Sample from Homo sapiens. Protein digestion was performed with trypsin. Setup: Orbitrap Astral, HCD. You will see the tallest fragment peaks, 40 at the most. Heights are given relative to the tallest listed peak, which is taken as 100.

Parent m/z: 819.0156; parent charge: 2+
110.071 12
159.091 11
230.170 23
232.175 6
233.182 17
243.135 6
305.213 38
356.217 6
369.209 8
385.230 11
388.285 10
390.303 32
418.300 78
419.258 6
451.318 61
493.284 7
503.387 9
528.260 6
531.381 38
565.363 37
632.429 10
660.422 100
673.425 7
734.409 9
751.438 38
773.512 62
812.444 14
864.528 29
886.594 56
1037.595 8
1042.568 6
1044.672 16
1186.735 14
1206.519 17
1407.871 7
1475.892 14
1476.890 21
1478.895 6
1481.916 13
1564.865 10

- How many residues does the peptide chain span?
  8 residues in total.

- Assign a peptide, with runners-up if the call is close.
  [+304.2071]-LLELLWNK[+304.2071] [confident, 99%]

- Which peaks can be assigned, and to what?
  451.318 (y1 +K[+304.2071]); 565.363 (y2 +N); 751.438 (y3 +W); 864.528 (y4 +L); 418.300 (b1 +[+304.2071]-L); 531.381 (b2 +L); 660.422 (b3 +E); 773.512 (b4 +L); 886.594 (b5 +L); 1186.735 (b7 +WN); 734.409 (y3-NH3); 390.303 (a1); 503.387 (a2); 632.429 (a3); 243.135 (int(LE)); 356.217 (int(LEL)); 159.091 (imm W); 305.213 (whole tag)

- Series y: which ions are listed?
  y1, y2, y3 and y4.

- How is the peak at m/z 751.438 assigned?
  m/z 751.438 is due to y3, that is, the last 3 residues (WNK), charge 1+.